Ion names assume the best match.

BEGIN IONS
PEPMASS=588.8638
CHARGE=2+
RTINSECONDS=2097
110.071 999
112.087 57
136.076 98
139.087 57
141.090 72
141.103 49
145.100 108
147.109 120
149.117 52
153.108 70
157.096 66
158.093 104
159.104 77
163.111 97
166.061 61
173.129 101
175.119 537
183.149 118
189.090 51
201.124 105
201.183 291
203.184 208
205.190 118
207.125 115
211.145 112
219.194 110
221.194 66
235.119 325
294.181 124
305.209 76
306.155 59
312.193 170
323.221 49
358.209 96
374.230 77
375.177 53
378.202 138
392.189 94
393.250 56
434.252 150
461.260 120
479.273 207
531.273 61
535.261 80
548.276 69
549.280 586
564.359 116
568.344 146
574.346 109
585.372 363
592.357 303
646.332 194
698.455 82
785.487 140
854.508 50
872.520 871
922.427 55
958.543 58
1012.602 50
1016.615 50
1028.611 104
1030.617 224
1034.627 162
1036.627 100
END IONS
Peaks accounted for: 175.119 -> y1+ +R, 585.372 -> y5+, 698.455 -> y6+ +I, 785.487 -> y7+ +S, 393.250 -> y7++, 479.273 -> b2+ +[iTRAQ8plex]-SS, 592.357 -> b3+ +I, 158.093 -> y1-NH3+, 358.209 -> y3-NH3+, 568.344 -> y5-NH3+, 461.260 -> b2-H2O+, 574.346 -> b3-H2O+, 564.359 -> a3+, 294.181 -> int(PIT-H2O), 312.193 -> int(PIT), 112.087 -> imm(R-NH3)
Sequence: [iTRAQ8plex]-SSIPITVR
Probability: 0.95
Close rivals: n/a
Modified residues: an iTRAQ 8-plex tag on the N-terminus | Calculated monoisotopic mass: 1175.7181 Da | Precursor mass error: -4.3 ppm | Cleavages seen: 4 of 7 | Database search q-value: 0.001

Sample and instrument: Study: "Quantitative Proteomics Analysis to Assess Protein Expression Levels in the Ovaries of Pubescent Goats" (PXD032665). Sampled organism(s): Capra hircus. Recorded for this sample: strain: Anhui white goat; material: ovary; itraq mix: prepubertal and pubertal ovaries. enzyme=trypsin. Instrument of acquisition: Q Exactive HF.